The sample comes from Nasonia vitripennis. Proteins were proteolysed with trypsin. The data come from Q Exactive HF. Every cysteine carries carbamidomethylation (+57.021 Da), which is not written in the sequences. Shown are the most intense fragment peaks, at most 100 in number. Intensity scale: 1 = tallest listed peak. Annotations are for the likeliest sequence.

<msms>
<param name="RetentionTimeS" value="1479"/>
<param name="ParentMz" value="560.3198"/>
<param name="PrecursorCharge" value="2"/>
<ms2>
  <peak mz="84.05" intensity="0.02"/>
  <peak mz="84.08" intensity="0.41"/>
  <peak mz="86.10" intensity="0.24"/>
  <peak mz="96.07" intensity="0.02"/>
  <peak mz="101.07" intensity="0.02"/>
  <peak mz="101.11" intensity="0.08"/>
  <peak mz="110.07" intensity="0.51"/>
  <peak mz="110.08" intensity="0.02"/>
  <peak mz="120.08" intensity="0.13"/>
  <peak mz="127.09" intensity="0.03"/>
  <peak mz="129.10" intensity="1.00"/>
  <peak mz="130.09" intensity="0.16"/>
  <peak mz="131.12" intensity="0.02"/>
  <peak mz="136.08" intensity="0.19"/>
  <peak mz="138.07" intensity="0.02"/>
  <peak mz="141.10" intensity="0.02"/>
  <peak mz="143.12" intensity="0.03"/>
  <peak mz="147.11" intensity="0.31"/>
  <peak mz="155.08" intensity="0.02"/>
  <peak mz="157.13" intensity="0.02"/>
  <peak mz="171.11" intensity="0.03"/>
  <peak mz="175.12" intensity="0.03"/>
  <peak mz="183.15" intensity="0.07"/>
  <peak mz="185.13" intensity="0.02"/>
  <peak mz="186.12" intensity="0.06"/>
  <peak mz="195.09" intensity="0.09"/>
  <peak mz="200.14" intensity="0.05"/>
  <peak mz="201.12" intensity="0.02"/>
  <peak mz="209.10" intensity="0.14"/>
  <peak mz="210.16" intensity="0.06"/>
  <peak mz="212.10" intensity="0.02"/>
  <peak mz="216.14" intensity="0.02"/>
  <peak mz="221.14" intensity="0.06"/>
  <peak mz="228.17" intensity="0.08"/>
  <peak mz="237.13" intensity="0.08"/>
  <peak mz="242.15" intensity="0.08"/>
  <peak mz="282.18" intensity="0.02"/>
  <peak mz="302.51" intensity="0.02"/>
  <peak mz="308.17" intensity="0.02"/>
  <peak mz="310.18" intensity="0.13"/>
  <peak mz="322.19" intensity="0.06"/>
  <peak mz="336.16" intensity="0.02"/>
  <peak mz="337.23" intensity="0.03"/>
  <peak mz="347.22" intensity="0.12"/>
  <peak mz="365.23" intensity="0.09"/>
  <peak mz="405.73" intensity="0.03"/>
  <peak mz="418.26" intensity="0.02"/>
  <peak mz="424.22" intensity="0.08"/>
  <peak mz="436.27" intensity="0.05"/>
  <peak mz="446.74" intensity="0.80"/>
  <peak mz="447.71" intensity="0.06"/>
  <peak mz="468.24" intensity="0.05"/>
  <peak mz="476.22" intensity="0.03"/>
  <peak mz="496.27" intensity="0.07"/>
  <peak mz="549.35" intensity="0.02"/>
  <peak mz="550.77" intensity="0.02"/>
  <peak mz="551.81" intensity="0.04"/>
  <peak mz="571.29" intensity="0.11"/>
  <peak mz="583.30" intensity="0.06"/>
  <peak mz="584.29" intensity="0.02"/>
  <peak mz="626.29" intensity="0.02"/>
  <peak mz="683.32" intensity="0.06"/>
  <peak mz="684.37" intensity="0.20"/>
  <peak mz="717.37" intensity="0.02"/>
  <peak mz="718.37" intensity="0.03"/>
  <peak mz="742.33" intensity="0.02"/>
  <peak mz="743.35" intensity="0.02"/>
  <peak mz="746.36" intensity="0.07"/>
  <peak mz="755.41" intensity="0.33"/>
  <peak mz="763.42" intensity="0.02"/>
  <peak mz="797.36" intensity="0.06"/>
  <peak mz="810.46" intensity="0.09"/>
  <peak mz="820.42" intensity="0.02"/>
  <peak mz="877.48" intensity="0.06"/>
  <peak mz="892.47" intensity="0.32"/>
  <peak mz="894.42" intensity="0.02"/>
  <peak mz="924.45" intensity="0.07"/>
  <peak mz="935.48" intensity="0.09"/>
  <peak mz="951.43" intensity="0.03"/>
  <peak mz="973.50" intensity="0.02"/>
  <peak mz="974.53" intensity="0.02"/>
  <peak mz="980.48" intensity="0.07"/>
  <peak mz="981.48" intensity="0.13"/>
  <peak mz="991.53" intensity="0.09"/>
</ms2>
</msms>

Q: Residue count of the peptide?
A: Number of residues: 9.

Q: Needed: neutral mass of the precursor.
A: 1118.625 Da, where the mass equals 2 times (m/z − 1.00728).

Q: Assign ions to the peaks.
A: 84.08 (imm. K-NH3); 86.10 (imm. L/I); 101.11 (a1); 110.07 (imm. H); 120.08 (imm. F); 129.10 (y1-H2O); 130.09 (y1-NH3); 136.08 (imm. Y); 147.11 (y1); 157.13 (internal-AI-CO); 185.13 (internal-AI); 209.10 (internal-HA); 210.16 (b2-H2O); 228.17 (b2); 237.13 (internal-VH); 308.17 (internal-VHA); 310.18 (y2); 322.19 (internal-HAI); 337.23 (a3); 347.22 (b3-H2O); 365.23 (b3); 405.73 (b7^2+); 418.26 (b4-H2O); 424.22 (y3); 436.27 (b4); 446.74 (y7^2+); 496.27 (y8^2+); 549.35 (b5); 571.29 (y4); 684.37 (y5); 755.41 (y6); 810.46 (b7); 892.47 (y7); 991.53 (y8)

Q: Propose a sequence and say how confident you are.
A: KVHAIFNYK (99%)